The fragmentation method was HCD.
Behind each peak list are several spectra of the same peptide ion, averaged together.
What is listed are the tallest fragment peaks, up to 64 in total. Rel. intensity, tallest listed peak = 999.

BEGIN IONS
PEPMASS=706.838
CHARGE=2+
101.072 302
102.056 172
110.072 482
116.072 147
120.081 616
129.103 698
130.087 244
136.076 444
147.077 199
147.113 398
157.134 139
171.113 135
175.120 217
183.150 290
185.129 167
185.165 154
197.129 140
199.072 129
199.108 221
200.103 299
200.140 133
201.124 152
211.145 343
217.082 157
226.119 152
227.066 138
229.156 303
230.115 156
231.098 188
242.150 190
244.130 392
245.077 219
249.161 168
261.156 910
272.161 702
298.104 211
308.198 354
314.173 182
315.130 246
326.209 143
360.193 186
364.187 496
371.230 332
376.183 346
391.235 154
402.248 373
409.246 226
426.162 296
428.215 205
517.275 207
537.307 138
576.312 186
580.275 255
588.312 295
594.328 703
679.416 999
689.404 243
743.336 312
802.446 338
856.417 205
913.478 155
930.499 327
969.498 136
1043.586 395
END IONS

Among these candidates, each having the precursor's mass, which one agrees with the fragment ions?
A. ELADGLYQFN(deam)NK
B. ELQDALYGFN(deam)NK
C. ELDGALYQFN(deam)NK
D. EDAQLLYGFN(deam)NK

Best fit: D
Totals of matched b and y ions: 4 for A, 6 for B, 3 for C and 8 for D.

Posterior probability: 95%
Identified fragments: {"147.113": "y1", "261.156": "y2", "376.183": "y3", "580.275": "y5", "743.336": "y6", "856.417": "y7", "969.498": "y8", "245.077": "b2", "129.103": "y1-H2O", "130.087": "y1-NH3", "244.130": "y2-NH3", "227.066": "b2-H2O", "298.104": "b3-H2O", "426.162": "b4-H2O", "102.056": "a1", "217.082": "a2", "315.130": "int(DAQ)", "428.215": "int(DAQL)", "101.072": "imm(Q)", "120.081": "imm(F)", "136.076": "imm(Y)"}